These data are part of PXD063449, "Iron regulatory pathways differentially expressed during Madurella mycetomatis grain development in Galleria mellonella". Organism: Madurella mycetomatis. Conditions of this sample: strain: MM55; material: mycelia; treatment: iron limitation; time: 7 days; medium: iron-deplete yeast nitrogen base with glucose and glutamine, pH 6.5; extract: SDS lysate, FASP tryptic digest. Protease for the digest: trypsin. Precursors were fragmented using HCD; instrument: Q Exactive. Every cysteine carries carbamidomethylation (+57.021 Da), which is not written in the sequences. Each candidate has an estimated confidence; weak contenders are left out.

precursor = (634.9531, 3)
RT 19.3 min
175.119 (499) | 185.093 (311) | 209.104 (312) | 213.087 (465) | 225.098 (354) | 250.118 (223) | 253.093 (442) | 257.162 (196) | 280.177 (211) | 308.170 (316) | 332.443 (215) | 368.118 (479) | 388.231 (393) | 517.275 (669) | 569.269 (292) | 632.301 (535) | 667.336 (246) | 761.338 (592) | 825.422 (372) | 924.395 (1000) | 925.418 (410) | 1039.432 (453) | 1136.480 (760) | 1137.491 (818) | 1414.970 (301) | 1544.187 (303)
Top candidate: VAHDDTKPDYEDENVR, probability 99%
Formula: C79H119N23O32
Error: -0.9 ppm
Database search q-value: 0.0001
Source protein: ribonuclease Z (MMYC01_207839, A0A175W0V5)
Organism: Madurella mycetomatis
Neutral mass: 1901.837 Da
Order not fixed by the main ion series: V1-H3, D4-K7, N14-V15
Peak identities: {"y1": 175.119, "int. PD-CO": 185.093, "int. AH": 209.104, "int. PD": 213.087, "int. HD-CO": 225.098, "int. HD": 253.093, "y2-NH3": 257.162, "a3": 280.177, "b3": 308.170, "int. HDD": 368.118, "y3": 388.231, "y4": 517.275, "y5": 632.301, "y6": 761.338, "y7": 924.395, "y8": 1039.432, "y9": 1136.480, "y9 iso1": 1137.491}